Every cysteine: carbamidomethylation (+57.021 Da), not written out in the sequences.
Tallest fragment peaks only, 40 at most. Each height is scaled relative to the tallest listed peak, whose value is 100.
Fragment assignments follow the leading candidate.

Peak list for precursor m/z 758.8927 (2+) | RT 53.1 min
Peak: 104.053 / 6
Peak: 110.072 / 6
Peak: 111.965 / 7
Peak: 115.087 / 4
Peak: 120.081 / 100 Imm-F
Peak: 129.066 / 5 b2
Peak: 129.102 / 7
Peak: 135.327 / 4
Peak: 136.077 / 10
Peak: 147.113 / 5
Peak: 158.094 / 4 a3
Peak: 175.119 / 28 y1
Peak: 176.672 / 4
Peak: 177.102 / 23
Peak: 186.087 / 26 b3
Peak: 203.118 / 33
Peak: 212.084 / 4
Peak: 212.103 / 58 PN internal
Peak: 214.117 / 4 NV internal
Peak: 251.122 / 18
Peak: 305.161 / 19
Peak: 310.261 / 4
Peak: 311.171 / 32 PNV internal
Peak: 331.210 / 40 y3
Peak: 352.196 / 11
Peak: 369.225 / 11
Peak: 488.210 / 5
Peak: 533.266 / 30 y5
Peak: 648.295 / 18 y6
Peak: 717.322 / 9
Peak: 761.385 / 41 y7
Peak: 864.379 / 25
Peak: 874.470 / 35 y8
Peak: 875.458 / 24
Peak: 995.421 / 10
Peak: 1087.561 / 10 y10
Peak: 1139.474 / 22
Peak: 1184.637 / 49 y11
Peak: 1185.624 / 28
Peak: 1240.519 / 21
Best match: GAGFPNVIIDSDGVR
How sure: almost certain
Modifications: none; Chemical formula: C66H105N19O22; Monoisotopic mass: 1515.7682 Da; Precursor mass error: +1.8 ppm; Intensity explained: 60%; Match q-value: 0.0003

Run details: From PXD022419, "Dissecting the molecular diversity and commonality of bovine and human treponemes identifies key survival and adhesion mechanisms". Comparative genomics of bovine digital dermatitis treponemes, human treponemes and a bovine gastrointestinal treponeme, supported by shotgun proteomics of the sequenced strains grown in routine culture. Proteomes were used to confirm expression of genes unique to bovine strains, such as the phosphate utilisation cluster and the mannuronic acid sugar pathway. The sample: organism: Treponema pedis; material: cell pellet. The enzyme used for digestion was trypsin. The instrument used was Q Exactive.